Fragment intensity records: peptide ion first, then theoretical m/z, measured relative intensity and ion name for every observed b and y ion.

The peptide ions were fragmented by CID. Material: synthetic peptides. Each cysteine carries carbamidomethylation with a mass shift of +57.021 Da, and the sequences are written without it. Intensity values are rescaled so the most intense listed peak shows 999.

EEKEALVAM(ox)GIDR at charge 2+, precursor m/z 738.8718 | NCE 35
259.092;46 = b2,290.146;47 = y2,387.187;43 = b3,389.200;11 = y7²⁺,400.213;44 = b7²⁺,403.230;33 = y3,460.251;143 = y4,481.260;28 = y9²⁺,509.250;10 = b9²⁺,516.230;113 = b4
537.760;25 = b10²⁺,587.267;66 = b5,594.302;19 = b11²⁺,607.287;320 = y5,609.829;999 = y11²⁺,651.816;39 = b12²⁺,674.350;254 = y12²⁺,678.324;639 = y6,700.351;179 = b6,777.392;405 = y7
799.420;136 = b7,870.457;85 = b8,890.476;272 = y8,961.514;322 = y9,1017.492;58 = b9,1074.514;16 = b10,1090.556;204 = y10,1187.598;36 = b11,1218.651;113 = y11,1302.625;122 = b12
1347.694;2 = y12

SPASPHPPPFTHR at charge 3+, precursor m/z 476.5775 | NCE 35
156.593;3 = y2²⁺,175.119;27 = y1,185.092;115 = b2,207.116;7 = y3²⁺,256.129;66 = b3,289.140;24 = b6²⁺,312.178;8 = y2,329.177;36 = y5²⁺,337.666;17 = b7²⁺,343.161;67 = b4
377.703;76 = y6²⁺,386.193;21 = b8²⁺,413.226;30 = y3,426.230;698 = y7²⁺,434.719;17 = b9²⁺,440.214;50 = b5,494.759;123 = y8²⁺,508.253;12 = b10²⁺,543.286;240 = y9²⁺,560.294;51 = y4
577.273;248 = b6,586.802;309 = y10²⁺,622.320;999 = y11²⁺,627.307;32 = b12²⁺,657.347;70 = y5,670.847;44 = y12²⁺,674.326;9 = b7,754.399;60 = y6,771.378;9 = b8,851.452;141 = y7
868.431;1 = b9,988.511;4 = y8,1015.500;1 = b10,1116.547;1 = b11

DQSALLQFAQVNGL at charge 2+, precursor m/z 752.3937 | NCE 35
244.093;26 = b2,303.166;138 = y3,331.125;18 = b3,402.162;188 = b4,402.235;188 = y4,515.246;350 = b5,530.293;359 = y5,601.330;823 = y6,628.330;999 = b6,756.389;72 = b7
876.457;776 = y8,903.457;484 = b8,974.494;490 = b9,989.541;487 = y9,1102.553;587 = b10,1102.625;587 = y10,1173.663;36 = y11,1201.621;454 = b11,1260.695;47 = y12,1315.664;49 = b12
1372.686;19 = b13,1388.753;3 = y13

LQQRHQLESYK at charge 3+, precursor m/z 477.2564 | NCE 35
147.113;38 = y1,199.108;2 = y3²⁺,242.150;122 = b2,263.629;15 = y4²⁺,263.658;15 = b4²⁺,310.176;38 = y2,320.171;1 = y5²⁺,332.188;121 = b5²⁺,370.208;10 = b3,396.217;232 = b6²⁺
397.208;198 = y3,526.251;131 = y4,526.310;131 = b4,560.797;155 = b9²⁺,594.810;999 = y9²⁺,639.335;186 = y5,642.328;247 = b10²⁺,658.839;436 = y10²⁺,663.369;172 = b5,767.393;80 = y6
791.427;17 = b6,904.452;26 = y7,904.511;26 = b7,1033.554;2 = b8,1060.553;5 = y8,1120.586;2 = b9,1188.612;1 = y9

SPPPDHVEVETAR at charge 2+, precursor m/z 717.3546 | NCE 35
246.156;18 = y2,282.145;18 = b3,347.204;28 = y3,379.198;7 = b4,402.217;5 = y7²⁺,430.201;6 = b8²⁺,476.246;17 = y4,494.225;31 = b5,528.259;37 = y9²⁺,544.256;5 = b10²⁺
575.315;47 = y5,576.786;22 = y10²⁺,625.312;999 = y11²⁺,630.299;108 = b12²⁺,631.283;26 = b6,673.839;133 = y12²⁺,704.357;16 = y6,730.352;15 = b7,803.426;32 = y7,859.394;14 = b8
940.485;116 = y8,958.463;12 = b9,1055.512;19 = y9,1087.505;15 = b10,1152.564;143 = y10,1249.617;223 = y11,1259.590;14 = b12

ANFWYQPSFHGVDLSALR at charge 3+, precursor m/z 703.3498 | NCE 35
280.182;1 = y5²⁺,288.203;17 = y2,333.156;90 = b3,337.695;1 = y6²⁺,359.240;2 = y3,415.740;1 = y8²⁺,446.272;12 = y4,484.270;25 = y9²⁺,519.235;76 = b4,557.804;4 = y10²⁺
559.356;45 = y5,601.320;23 = y11²⁺,639.788;3 = b10²⁺,649.846;363 = y12²⁺,668.299;20 = b11²⁺,674.383;44 = y6,682.298;71 = b5,713.875;36 = y13²⁺,773.452;7 = y7,775.347;10 = b13²⁺
795.407;999 = y14²⁺,810.357;78 = b6,830.473;49 = y8,831.889;21 = b14²⁺,907.410;4 = b7,967.465;14 = b17²⁺,967.532;14 = y9,994.442;1 = b8,1019.003;2 = y17²⁺,1114.600;2 = y10
1141.510;2 = b9,1201.632;8 = y11,1298.685;10 = y12,1434.659;1 = b12,1549.686;1 = b13

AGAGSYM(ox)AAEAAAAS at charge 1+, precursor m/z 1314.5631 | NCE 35
507.220;2 = b6,519.241;6 = y6,590.278;19 = y7,654.255;25 = b7,661.315;12 = y8,725.292;45 = b8,796.329;80 = b9,808.351;22 = y9,925.372;137 = b10,971.414;7 = y10
996.409;222 = b11,1058.446;5 = y11,1067.446;433 = b12,1115.467;8 = y12,1138.483;605 = b13,1186.505;18 = y13,1209.521;999 = b14

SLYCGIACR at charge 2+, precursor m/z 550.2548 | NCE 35
175.119;65 = y1,201.123;93 = b2,260.139;16 = y4²⁺,335.150;99 = y2,364.187;124 = b3,368.665;20 = y6²⁺,406.187;342 = y3,450.197;999 = y7²⁺,519.271;423 = y4,524.217;244 = b4
576.292;224 = y5,581.239;29 = b5,694.323;113 = b6,736.323;139 = y6,765.360;40 = b7,899.386;62 = y7,925.391;10 = b8

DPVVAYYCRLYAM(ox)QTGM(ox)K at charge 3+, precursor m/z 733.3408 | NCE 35
213.087;8 = b2,294.148;40 = y2,312.155;201 = b3,351.170;10 = y3,364.159;10 = y6²⁺,399.678;20 = y7²⁺,411.224;164 = b4,452.217;14 = y4,481.210;10 = y8²⁺,482.261;160 = b5
537.752;1 = y9²⁺,562.763;44 = b9²⁺,580.276;11 = y5,615.802;39 = y10²⁺,619.305;85 = b10²⁺,645.324;66 = b6,695.817;128 = y11²⁺,700.837;109 = b11²⁺,727.311;131 = y6,777.349;164 = y12²⁺
798.348;49 = y7,808.388;23 = b7,858.881;403 = y13²⁺,873.903;11 = b14²⁺,894.399;999 = y14²⁺,924.426;28 = b15²⁺,943.934;545 = y15²⁺,952.937;40 = b16²⁺,961.412;290 = y8,968.418;33 = b8
993.468;117 = y16²⁺,1026.455;17 = b17²⁺,1041.994;5 = y17²⁺,1074.496;11 = y9,1124.519;7 = b9,1230.597;4 = y10,1237.603;19 = b10,1400.667;6 = b11

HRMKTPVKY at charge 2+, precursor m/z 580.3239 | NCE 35
182.081;3 = y1,277.155;4 = b4²⁺,294.167;34 = b2,310.176;95 = y2,376.205;3 = b6²⁺,409.245;9 = y3,425.739;139 = b7²⁺,489.787;999 = b8²⁺,506.297;89 = y4,553.303;91 = b4
607.345;41 = y5,654.350;43 = b5,735.440;26 = y6,751.403;8 = b6,850.472;296 = b7,866.480;24 = y7,1022.582;6 = y8